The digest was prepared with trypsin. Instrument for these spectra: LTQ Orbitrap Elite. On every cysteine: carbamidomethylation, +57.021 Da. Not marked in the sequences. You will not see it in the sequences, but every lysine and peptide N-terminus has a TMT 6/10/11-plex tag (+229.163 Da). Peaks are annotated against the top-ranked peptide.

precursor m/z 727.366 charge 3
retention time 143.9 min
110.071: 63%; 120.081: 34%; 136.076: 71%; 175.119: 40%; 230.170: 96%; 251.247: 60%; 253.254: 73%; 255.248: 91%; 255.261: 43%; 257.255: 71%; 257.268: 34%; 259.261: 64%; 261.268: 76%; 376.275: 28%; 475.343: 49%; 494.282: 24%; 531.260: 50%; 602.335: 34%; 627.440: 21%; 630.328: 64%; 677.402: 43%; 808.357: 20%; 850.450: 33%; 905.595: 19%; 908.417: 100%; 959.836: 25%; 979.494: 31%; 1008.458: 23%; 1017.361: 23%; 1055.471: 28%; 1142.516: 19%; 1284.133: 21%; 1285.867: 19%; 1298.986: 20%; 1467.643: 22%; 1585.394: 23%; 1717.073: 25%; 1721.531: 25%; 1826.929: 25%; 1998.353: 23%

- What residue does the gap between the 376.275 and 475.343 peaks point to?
  That is a gap of 99.068, so it matches valine (V) (residue mass 99.068).

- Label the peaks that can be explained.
  y1 376.275; y2 475.343; y4 677.402; b3 531.260; b4 630.328; b6 908.417; b8 1142.516; a4 602.335; Imm-F 120.081; Imm-Y 136.076; tag ion 230.170

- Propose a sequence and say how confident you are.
  DGEVYDFSM(ox)TISDVK (high, 99%)

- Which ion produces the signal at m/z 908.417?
  m/z: 908.417 | Ion: b6 | Description: the first 6 residues (DGEVYD), charge 1+

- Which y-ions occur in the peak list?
  y1, y2 and y4.

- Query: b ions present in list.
  b3, b4, b6 and b8.